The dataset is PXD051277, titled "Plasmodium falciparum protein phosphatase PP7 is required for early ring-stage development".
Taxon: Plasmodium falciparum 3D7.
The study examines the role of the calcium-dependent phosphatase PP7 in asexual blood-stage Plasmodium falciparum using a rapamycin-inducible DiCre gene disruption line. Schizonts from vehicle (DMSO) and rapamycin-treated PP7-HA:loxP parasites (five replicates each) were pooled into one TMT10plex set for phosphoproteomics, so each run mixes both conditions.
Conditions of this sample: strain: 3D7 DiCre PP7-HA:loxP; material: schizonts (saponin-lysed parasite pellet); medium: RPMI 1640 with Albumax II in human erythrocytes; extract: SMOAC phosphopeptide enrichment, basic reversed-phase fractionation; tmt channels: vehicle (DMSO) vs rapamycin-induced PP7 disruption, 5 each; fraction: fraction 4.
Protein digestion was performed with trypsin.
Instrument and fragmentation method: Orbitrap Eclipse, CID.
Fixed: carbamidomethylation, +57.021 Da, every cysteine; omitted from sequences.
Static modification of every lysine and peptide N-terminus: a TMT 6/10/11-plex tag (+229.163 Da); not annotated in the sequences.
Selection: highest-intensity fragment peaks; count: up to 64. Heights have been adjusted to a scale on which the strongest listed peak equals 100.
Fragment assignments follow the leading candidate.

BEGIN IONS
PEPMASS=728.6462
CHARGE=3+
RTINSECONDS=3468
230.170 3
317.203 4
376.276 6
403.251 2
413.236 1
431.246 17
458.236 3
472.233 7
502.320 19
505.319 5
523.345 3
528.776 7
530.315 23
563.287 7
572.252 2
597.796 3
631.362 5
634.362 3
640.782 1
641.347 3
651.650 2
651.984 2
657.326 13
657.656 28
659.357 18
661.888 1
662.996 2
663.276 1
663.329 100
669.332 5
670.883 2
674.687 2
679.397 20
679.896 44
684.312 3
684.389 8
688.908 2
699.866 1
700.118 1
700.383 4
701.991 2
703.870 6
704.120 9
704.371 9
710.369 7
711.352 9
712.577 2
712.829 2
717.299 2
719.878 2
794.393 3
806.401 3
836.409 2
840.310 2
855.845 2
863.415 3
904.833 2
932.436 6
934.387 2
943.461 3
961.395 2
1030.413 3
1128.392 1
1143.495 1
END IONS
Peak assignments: 376.276 -> y1 +K, 505.319 -> y2 +E, 634.362 -> y3 +E, 794.393 -> y4 +C, 961.395 -> y5 +S(+79.97), 1128.392 -> y6 +S(+79.97), 317.203 -> b1 +S, 806.401 -> b5, 943.461 -> b6 +H, 472.233 -> b6^2, 528.776 -> b7^2 +L, 840.310 -> b11^2, 904.833 -> b12^2 +E, 863.415 -> y5-H3PO4, 1030.413 -> y6-H3PO4, 1143.495 -> y7-H3PO4, 572.252 -> y7-H3PO4^2, 640.782 -> y8-H3PO4^2, 563.287 -> b8-H3PO4^2, 855.845 -> b12-H3PO4^2, 230.170 -> cleaved tag
Ranking: {"SFNNNHLS(+79.97)S(+79.97)CEEK": "85%"}
Elemental formula: C79[13C]8H138N22[15N]2O35P2S
Error: +0.3 ppm
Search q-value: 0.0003
Source protein: Filament assembling protein, putative (PF3D7_0803200, Q8IAN2)
Position in protein: 36-48
Precursor neutral mass: 2182.917 Da
Residues whose order the peaks leave open: F2-N5